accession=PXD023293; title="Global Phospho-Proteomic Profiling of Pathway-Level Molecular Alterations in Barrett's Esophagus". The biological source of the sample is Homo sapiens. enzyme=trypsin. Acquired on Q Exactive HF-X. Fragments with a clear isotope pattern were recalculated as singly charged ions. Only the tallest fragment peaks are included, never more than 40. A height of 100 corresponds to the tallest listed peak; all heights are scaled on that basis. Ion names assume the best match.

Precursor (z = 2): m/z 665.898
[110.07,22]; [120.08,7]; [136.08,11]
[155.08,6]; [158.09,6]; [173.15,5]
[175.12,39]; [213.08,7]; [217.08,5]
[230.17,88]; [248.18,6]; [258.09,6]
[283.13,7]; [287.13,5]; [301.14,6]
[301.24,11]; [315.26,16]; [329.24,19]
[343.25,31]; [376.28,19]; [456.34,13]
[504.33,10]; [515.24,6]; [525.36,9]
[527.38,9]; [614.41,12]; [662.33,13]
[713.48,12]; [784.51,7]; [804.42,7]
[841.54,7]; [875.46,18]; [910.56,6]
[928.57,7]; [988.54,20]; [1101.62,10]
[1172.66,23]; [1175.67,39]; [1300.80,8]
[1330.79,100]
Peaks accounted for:
mz,ion
158.09,y_1-NH3+
175.12,y_1+
230.17,cleaved tag
287.13,y_2-NH3+
315.26,a_1+
343.25,b_1+
456.34,b_2+
527.38,b_3+
614.41,b_4+
713.48,b_5+
784.51,b_6+
804.42,y_8+
841.54,b_7+
875.46,y_9+
910.56,b_8-H2O+
928.57,b_8+
988.54,y_10+
1330.79,precursor+
Peptide call: [TMT6plex]-LIASVAGSVER, probability 99%
PTMs: a TMT 6/10/11-plex tag on the N-terminus; Calculated monoisotopic mass: 1329.7819 Da; Matched intensity: 61%; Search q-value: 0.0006; Protein match: Exosome complex component RRP4 (EXOSC2, Q13868); Species: Homo sapiens; Neutral mass: 1329.781 Da